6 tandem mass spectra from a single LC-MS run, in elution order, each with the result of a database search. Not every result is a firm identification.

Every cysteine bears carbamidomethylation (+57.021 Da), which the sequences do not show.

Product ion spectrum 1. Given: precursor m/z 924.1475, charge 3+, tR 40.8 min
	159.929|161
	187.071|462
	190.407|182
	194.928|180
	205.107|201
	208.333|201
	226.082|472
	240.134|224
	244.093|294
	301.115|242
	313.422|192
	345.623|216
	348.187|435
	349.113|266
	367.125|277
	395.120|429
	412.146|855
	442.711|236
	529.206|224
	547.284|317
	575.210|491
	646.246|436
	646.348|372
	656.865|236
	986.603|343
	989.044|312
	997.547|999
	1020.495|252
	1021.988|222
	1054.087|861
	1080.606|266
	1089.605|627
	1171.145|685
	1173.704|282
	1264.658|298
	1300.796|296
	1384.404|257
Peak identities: 348.187 y3 +KNS, 547.284 y5 +AQ, 646.348 y6 +V, 986.603 y9 +IVK, 1300.796 y12 +KSV, 997.547 y18++, 1054.087 y19++ +L, 1089.605 y20++ +A, 1171.145 y21++ +Y, 244.093 b2 +EN, 301.115 b3 +G, 989.044 y18-NH3++, 1080.606 y20-H2O++, 226.082 b2-H2O, 412.146 b4-H2O, 575.210 b5-H2O, 646.246 b6-H2O, 187.071 GE internal
Peptide: ENGEYALSNYTEVKSVIVKVAQKNS
Estimated probability: 0.90

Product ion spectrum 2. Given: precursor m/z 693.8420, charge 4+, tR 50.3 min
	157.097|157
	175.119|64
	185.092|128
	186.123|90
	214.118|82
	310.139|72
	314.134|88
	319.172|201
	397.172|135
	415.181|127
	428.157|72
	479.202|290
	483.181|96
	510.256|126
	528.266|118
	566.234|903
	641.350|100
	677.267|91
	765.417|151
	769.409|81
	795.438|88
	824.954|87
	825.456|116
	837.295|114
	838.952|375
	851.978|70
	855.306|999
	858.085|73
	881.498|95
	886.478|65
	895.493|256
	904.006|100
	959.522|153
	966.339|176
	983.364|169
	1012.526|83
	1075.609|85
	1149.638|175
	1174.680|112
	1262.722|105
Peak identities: 175.119 y1 +R, 319.172 y3 +GS, 479.202 y4 +C, 566.234 y5 +S, 855.306 y7 +CE, 428.157 y7++, 983.364 y8 +Q, 185.092 b2 +SP, 314.134 b3 +E, 415.181 b4 +T, 528.266 b5 +I, 641.350 b6 +L, 769.409 b7 +Q, 1012.526 b9 +KD, 765.417 b13++, 838.952 b14++ +F, 895.493 b15++ +L, 959.522 b16++ +Q, 677.267 y6-H2O, 837.295 y7-H2O, 966.339 y8-NH3, 483.181 y8-H2O++, 397.172 b4-H2O, 510.256 b5-H2O, 157.097 a2
Peptide: SPETILQKDTRLFFLQCESCGSR
Estimated probability: 0.99

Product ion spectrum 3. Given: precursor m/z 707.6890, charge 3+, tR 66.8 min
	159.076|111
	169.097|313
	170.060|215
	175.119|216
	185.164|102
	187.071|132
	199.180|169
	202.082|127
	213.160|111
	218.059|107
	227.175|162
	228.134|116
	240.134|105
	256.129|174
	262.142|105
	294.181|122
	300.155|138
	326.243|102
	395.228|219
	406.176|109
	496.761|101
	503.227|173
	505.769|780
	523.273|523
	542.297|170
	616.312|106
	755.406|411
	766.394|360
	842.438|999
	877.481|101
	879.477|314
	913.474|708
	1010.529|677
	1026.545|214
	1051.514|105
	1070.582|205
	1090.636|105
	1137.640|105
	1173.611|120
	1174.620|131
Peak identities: 175.119 y1 +R, 523.273 y5, 262.142 y5++, 766.394 y8 +GSV, 879.477 y9 +L, 1026.545 y10 +F, 1173.611 y11 +F, 202.082 b2 +NS, 1174.620 y11 13C
Peptide: NSDFSAINVFFLGSVPGGHR
Estimated probability: 0.90

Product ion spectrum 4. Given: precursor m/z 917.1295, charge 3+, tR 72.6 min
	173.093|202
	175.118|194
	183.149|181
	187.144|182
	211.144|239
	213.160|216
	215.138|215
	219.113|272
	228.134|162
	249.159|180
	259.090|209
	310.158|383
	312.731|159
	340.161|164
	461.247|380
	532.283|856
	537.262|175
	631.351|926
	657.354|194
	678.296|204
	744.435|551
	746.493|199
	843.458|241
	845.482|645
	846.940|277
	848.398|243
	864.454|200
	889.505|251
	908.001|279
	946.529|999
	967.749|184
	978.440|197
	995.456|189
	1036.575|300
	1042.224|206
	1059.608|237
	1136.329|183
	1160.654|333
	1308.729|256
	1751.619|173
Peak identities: 175.118 y1 +R, 461.247 y4 +TNA, 532.283 y5 +A, 631.351 y6 +V, 744.435 y7 +L, 845.482 y8 +T, 946.529 y9 +T, 1059.608 y10 +L, 1160.654 y11 +T, 219.113 b2 +FA, 995.456 b9, 978.440 b9-NH3, 173.093 AT internal, 183.149 PL-CO internal, 187.144 TL-CO internal, 211.144 PL internal, 213.160 LV internal, 215.138 TL internal
Peptide: FAYNTGPLMGM[Oxidation]ATAFTLTTLVATNAR
Estimated probability: 0.70
Competing matches: FAYNTGPLM[Oxidation]GMATAFTLTTLVATNAR (confidence 0.20)
Positional isomers that this scan does not fully resolve.

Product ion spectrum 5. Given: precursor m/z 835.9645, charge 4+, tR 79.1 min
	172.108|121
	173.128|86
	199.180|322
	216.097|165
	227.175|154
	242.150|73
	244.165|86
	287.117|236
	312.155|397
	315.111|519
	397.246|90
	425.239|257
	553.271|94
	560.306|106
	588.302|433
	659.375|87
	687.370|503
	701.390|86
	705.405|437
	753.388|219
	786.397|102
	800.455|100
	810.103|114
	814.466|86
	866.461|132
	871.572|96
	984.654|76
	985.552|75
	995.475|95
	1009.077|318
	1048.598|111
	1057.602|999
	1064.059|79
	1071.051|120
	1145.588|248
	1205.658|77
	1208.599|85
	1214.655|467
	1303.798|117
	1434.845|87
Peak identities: 871.572 y7, 984.654 y8 +L, 1303.798 y11 +YGV, 1434.845 y12 +M, 1009.077 y18++, 1057.602 y19++ +P, 705.405 y19+++, 1214.655 y22++ +PGC, 810.103 y22+++, 227.175 b2 +II, 814.466 b7, 1048.598 y19-H2O++, 1205.658 y22-H2O++, 199.180 a2, 242.150 LQ internal, 312.155 PVD internal, 315.111 PGC internal, 425.239 IPVD internal, 588.302 PVDIY internal, 687.370 PVDIYV internal
Peptide: IIPVDIYVPGCPPTAEALMYGVLQLQKKVK
Estimated probability: 0.90

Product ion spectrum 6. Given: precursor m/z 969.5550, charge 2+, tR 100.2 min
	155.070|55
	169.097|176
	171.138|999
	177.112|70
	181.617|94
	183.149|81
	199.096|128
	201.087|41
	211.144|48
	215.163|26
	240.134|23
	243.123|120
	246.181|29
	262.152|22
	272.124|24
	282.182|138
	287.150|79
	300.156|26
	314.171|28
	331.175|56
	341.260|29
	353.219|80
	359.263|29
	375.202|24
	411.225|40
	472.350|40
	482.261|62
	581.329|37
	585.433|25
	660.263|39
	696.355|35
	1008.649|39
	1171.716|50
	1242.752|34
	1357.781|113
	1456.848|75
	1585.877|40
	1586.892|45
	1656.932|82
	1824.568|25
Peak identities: 246.181 y2 +VK, 359.263 y3 +L, 472.350 y4 +L, 585.433 y5 +L, 1008.649 y8 +FYL, 1171.716 y9 +Y, 1242.752 y10 +A, 1357.781 y11 +D, 1456.848 y12 +V, 1585.877 y13 +E, 1656.932 y14 +A, 169.097 b2 +AP, 282.182 b3 +I, 353.219 b4 +A, 482.261 b5 +E, 581.329 b6 +V, 696.355 b7 +D, 300.156 AEV internal, 314.171 IAE internal, 411.225 PIAE internal, 1586.892 y13 13C
Peptide: APIAEVDAYFYLLLLVK
Estimated probability: 0.99

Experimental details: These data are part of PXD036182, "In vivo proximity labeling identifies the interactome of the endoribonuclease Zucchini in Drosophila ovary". Species sampled: Drosophila melanogaster. Ovaries lysed in SDS, acetone precipitated, urea denatured, reduced, alkylated, trypsin digested; biotinylated peptides enriched on streptavidin beads and eluted with acetonitrile/TFA; label-free LC-MS/MS on Orbitrap Eclipse. Digestion was done with trypsin. MS instrument: Orbitrap Eclipse | fragmentation: HCD.